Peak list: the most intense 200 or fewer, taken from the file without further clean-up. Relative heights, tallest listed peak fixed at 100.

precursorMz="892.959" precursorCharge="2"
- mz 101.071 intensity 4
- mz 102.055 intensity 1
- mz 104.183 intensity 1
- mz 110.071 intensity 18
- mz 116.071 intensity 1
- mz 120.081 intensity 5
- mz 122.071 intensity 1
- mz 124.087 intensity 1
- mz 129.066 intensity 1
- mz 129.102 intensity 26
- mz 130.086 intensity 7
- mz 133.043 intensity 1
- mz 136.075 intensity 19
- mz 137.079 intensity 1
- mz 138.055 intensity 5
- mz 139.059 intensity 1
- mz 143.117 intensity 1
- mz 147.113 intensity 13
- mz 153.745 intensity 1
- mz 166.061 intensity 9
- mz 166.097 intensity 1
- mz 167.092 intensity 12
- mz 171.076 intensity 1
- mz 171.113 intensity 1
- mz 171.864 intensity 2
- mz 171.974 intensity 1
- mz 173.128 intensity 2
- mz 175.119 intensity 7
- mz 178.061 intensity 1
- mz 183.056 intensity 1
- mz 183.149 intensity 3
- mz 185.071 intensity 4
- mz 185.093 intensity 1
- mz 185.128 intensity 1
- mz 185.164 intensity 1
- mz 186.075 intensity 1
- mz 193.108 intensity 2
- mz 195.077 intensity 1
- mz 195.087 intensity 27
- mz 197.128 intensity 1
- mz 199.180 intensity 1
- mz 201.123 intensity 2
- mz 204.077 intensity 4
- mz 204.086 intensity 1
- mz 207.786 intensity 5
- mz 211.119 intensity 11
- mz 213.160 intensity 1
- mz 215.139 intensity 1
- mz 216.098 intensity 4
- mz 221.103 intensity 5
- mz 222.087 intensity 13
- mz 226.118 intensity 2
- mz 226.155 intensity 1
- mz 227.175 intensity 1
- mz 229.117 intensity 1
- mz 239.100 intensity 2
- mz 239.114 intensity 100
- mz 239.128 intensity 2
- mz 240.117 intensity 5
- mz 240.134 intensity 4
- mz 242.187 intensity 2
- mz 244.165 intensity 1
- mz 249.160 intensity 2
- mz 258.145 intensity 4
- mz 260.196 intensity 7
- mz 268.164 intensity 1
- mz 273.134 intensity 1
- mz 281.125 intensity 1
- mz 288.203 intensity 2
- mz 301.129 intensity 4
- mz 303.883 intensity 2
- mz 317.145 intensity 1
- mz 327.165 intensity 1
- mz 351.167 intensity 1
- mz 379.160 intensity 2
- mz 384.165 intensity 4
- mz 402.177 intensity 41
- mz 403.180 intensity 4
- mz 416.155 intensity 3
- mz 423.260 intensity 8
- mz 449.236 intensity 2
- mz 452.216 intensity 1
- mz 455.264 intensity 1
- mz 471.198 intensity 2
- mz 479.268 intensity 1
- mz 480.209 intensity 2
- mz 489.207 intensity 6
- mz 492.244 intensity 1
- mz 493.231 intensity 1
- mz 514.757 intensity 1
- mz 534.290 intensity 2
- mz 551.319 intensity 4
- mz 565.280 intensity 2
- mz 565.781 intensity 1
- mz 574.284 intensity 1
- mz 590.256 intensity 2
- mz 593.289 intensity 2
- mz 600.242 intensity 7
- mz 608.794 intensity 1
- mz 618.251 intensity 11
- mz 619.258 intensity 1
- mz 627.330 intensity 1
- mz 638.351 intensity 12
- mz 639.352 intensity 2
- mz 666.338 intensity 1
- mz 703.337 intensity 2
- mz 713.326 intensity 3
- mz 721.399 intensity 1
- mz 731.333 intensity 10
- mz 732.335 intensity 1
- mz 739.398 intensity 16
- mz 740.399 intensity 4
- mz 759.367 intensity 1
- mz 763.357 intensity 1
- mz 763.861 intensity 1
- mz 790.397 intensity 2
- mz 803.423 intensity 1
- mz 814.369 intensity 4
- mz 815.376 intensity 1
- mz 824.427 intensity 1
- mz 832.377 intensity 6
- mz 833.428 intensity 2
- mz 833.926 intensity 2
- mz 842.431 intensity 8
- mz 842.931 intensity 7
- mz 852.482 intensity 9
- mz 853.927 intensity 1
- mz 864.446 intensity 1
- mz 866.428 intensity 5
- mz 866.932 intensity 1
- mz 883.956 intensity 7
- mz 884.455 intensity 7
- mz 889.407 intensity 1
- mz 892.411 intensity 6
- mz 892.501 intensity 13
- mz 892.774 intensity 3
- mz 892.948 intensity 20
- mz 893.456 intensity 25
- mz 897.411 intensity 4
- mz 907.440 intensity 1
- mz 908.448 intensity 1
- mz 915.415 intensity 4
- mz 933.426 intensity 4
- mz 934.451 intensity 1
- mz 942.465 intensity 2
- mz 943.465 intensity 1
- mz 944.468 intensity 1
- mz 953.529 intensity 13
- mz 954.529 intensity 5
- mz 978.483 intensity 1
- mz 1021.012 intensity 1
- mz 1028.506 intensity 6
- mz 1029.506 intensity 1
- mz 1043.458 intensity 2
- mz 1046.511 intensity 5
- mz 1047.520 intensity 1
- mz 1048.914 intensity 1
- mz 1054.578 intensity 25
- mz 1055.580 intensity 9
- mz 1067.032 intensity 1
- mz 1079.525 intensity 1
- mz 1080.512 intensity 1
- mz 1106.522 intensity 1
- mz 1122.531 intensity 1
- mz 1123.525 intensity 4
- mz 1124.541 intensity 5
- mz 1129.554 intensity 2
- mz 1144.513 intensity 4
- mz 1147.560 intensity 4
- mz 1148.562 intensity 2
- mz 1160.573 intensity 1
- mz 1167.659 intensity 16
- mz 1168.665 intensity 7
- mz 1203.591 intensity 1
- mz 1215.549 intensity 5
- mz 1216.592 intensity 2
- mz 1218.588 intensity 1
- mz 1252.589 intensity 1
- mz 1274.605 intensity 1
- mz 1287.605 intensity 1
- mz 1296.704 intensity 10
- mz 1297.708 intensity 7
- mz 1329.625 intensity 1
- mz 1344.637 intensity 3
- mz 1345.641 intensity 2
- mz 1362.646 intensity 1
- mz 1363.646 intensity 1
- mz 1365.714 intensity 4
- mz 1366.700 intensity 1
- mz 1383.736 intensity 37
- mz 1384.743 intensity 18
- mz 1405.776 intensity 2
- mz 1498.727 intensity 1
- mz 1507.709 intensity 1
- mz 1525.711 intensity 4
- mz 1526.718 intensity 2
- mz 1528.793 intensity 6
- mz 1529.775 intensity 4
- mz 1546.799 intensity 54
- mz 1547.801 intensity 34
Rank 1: THYSELTTLTSQYIK
Conf.: 99%
Chemical formula: C80H125N19O27
Monoisotopic mass: 1783.8992 Da
Share of listed intensity explained: 71%
Backbone bonds with an ion: 14 of 14
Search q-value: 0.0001
Protein match: Plectin (PLEC, Q15149)
Protein positions: 1458-1472
Order taken from the database: none
Peak labels: y1 at 147.11, y2 at 260.20, y3 at 423.26, y4 at 551.32, y5 at 638.35, y6 at 739.40, y7 at 852.48, y8 at 953.53, y9 at 1054.58, y10 at 1167.66, y11 at 1296.70, y12 at 1383.74, y13 at 1546.80, y14++ at 842.43, b2 at 239.11, b3 at 402.18, b4 at 489.21, b5 at 618.25, b6 at 731.33, b7 at 832.38, b8 at 933.43, b9 at 1046.51, b10 at 1147.56, b10++ at 574.28, b12 at 1362.65, b13 at 1525.71, b13++ at 763.36, y1-H2O at 129.10, y1-NH3 at 130.09, y2-H2O at 242.19, y4-NH3 at 534.29, y12-H2O at 1365.71, y12-NH3 at 1366.70, y13-H2O at 1528.79, y13-NH3 at 1529.78, y14-H2O++ at 833.43, b2-H2O at 221.10, b3-H2O at 384.17, b4-H2O at 471.20, b5-H2O at 600.24, b6-H2O at 713.33, b7-H2O at 814.37, b8-H2O at 915.42, b9-H2O at 1028.51, b9-H2O++ at 514.76, b10-H2O at 1129.55, b10-H2O++ at 565.28, b11-H2O at 1216.59, b11-H2O++ at 608.79, b12-H2O at 1344.64, b13-H2O at 1507.71, a2 at 211.12, a5 at 590.26, a6 at 703.34, p-H2O++ at 883.96, int(LT-H2O) at 197.13, int(LT) at 215.14, int(SQ) at 216.10, int(HY-CO) at 273.13, int(HY) at 301.13, int(TSQ) at 317.15, int(SQY) at 379.16, int(TSQY) at 480.21, int(SQYI) at 492.24, int(YSEL) at 493.23, imm Q at 101.07, imm E at 102.06, imm H at 110.07, imm Y at 136.08, imm Y M+1 at 137.08, b2 M+1 at 240.12, b3 M+1 at 403.18, b10-H2O++ M+1 at 565.78, b5 M+1 at 619.26, y5 M+1 at 639.35, b6 M+1 at 732.34, y6 M+1 at 740.40, b13++ M+1 at 763.86, b7-H2O M+1 at 815.38, y14-H2O++ M+1 at 833.93, y14++ M+1 at 842.93, p-H2O++ M+1 at 884.46, y8 M+1 at 954.53, b9-H2O M+1 at 1029.51, b9 M+1 at 1047.52, y9 M+1 at 1055.58, b10 M+1 at 1148.56, y10 M+1 at 1168.67, y11 M+1 at 1297.71, b12-H2O M+1 at 1345.64, b12 M+1 at 1363.65, y12 M+1 at 1384.74, b13 M+1 at 1526.72, y13 M+1 at 1547.80

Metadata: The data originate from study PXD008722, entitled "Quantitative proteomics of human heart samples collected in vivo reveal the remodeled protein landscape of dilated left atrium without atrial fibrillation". Species: Homo sapiens. Experimental condition: material: right atrium biopsy; clinical group: mitral valve regurgitation; fraction: 5. Proteolysis was carried out with trypsin. Data were collected with HCD fragmentation on Q Exactive.